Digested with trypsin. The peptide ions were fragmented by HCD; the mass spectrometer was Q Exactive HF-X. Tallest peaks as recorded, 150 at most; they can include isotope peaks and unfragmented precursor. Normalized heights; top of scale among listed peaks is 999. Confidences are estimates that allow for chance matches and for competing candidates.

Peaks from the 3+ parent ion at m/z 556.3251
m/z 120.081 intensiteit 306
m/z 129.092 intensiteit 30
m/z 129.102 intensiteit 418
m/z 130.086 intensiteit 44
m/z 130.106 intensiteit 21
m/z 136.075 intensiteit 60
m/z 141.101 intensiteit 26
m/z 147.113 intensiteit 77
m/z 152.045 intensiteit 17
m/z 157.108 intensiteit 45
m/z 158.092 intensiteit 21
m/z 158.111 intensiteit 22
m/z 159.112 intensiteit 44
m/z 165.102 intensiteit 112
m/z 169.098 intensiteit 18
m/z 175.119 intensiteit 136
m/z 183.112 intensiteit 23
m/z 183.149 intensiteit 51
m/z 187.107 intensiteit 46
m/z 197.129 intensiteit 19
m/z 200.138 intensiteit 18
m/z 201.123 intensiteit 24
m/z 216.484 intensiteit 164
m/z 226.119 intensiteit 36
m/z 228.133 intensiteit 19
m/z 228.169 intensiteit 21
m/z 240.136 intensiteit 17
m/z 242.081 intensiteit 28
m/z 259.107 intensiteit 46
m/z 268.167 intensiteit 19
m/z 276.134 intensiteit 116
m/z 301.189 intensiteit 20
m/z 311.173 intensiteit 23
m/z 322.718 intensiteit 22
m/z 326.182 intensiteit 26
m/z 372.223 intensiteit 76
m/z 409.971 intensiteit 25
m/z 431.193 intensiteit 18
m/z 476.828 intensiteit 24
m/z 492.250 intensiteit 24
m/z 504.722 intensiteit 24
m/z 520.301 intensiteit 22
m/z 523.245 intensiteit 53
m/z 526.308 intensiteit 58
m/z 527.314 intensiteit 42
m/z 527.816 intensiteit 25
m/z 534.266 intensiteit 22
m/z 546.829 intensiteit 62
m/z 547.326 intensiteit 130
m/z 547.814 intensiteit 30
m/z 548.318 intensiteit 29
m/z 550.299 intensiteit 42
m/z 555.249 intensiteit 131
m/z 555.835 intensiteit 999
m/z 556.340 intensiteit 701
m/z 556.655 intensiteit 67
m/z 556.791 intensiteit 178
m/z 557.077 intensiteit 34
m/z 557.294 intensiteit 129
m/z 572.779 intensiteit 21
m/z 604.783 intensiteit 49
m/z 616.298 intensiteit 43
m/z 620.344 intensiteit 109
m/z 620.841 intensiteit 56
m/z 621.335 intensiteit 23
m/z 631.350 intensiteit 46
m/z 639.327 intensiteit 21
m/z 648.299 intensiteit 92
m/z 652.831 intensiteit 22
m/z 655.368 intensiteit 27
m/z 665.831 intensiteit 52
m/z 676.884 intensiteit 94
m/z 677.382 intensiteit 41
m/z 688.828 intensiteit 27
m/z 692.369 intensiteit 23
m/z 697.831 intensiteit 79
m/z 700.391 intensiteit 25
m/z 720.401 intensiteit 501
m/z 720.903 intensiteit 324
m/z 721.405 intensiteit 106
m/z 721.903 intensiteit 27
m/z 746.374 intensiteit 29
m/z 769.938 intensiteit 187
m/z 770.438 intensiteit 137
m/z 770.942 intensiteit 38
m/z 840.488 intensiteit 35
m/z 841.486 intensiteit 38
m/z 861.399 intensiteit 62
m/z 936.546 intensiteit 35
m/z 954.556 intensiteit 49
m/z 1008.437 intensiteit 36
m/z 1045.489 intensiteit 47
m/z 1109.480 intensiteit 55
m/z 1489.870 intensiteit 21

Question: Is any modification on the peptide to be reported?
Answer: No modification to report.

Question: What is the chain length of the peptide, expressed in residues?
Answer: It contains 16 residues.

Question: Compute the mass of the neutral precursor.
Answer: 1665.953 Da, which is the difference m/z − 1.00728 multiplied by 3.

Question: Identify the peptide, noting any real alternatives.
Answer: KVSLGEGRPPVLTASR, probability 99%

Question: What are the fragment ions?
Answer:
y1: 175.12
y5: 547.33
y7^2: 372.22
y8: 840.49
y12^2: 620.34
y13^2: 676.88
y14^2: 720.40
y15^2: 769.94
b2: 228.17
y1-18: 157.11
y1-17: 158.09
y12^2+i: 620.84
y13^2+i: 677.38
y14^2+i: 720.90
y14^2+2i: 721.41
y14^2+3i: 721.90
y15^2+i: 770.44
y15^2+2i: 770.94

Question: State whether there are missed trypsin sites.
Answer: 1 skipped, after K1.

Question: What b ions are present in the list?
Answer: b2.

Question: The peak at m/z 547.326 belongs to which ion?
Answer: m/z 547.326: y5, the last 5 residues (LTASR), charge 1+.